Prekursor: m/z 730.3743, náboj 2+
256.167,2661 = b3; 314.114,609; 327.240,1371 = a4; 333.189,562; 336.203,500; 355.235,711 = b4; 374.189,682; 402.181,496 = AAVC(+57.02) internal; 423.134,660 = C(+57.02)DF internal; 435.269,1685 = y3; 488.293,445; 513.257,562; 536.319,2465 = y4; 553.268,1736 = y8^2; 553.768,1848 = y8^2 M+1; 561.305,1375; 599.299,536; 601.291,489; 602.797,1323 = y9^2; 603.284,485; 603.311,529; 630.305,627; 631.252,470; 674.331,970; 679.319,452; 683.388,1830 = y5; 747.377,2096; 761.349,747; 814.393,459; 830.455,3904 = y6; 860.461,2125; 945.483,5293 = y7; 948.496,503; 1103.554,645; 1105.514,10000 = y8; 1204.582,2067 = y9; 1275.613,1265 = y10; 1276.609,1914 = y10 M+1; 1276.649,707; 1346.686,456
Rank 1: IAAVC(+57.02)DFFTFIR - 99%
Mods: carbamidomethylation on C5; Molecular formula: C69H102N16O17S; Monoisotopic mass: 1458.7330 Da; Share of listed intensity explained: 71%; Bonds covered: 8 of 11; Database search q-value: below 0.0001; Stretches of unproven order: I1-A2, F10-R12

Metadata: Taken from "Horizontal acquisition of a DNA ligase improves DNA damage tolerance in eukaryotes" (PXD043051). The specimen is from Adineta vaga. Sample details: material: whole animal soluble protein extract. Digestion enzyme: trypsin. Instrument | timsTOF Pro.